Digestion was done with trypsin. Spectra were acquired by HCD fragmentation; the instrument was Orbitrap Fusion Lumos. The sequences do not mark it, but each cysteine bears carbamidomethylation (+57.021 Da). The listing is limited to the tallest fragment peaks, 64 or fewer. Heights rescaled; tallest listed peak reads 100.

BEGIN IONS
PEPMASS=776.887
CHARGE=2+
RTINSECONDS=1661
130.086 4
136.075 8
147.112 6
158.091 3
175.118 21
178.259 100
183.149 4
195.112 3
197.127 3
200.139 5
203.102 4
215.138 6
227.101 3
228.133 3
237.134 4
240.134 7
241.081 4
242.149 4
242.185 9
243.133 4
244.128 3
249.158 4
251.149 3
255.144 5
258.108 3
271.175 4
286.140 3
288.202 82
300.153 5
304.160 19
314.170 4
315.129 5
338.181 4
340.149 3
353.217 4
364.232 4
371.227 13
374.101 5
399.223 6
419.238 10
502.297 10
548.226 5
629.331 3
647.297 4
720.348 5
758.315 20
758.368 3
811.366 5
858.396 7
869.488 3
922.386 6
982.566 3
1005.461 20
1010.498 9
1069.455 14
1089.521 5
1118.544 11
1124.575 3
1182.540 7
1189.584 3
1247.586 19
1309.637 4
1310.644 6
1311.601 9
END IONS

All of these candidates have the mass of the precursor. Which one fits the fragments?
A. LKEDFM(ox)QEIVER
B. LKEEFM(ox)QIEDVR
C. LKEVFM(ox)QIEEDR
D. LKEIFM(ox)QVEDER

D, namely LKEIFM(ox)QVEDER. Tally of matched b and y ions: 7 for A, 6 for B, 7 for C and 10 for D.

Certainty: 0.99
Assigned peaks: 175.118 is y1+, 304.160 is y2+, 548.226 is y4+, 647.297 is y5+, 922.386 is y7+, 1069.455 is y8+, 1182.540 is y9+, 720.348 is y11++, 242.185 is b2+, 371.227 is b3+, 158.091 is y1-NH3+, 858.396 is y7-CH4SO+, 1005.461 is y8-CH4SO+, 1118.544 is y9-CH4SO+, 1247.586 is y10-CH4SO+, 353.217 is b3-H2O+